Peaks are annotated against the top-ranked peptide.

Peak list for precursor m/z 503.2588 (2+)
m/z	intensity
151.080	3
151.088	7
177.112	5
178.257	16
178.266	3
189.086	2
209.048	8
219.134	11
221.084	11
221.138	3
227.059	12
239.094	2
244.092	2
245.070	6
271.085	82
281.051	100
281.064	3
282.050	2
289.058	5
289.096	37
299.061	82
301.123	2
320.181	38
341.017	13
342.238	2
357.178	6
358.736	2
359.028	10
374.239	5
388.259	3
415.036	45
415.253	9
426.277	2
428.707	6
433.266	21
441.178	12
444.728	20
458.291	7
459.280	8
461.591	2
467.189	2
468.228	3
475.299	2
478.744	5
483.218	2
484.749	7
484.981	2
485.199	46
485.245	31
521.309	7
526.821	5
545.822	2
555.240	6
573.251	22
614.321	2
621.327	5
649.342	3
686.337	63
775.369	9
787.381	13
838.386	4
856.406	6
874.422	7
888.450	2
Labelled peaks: {"219.134": "y2 +SI", "320.181": "y3 +T", "433.266": "y4 +I", "649.342": "y6 +SE", "244.092": "b2 +NE", "357.178": "b3 +I", "573.251": "b5 +SE", "686.337": "b6 +I", "787.381": "b7 +T", "874.422": "b8 +S", "415.253": "y4-H2O", "555.240": "b5-H2O", "856.406": "b8-H2O"}
Ranked matches:
- NEISEITSI [99%]
PTMs: none; Elemental formula: C42H72N10O18; Calculated monoisotopic mass: 1004.5026 Da; Precursor error: +0.4 ppm; Share of listed intensity explained: 24%; Bond coverage: 6 of 8; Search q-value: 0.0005; Protein match: Histone acetyltransferase KAT5 (KAT5, Q92993); Neutral mass: 1004.503 Da

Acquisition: The sample was sourced from Homo sapiens. The sample: material: brain tumor tissue; clinical group: medulloblastoma; extract: HLA class I immunoprecipitation (W6/32). The peptides were analyzed without enzymatic digestion. Which instrument and fragmentation? Orbitrap Fusion Lumos and CID.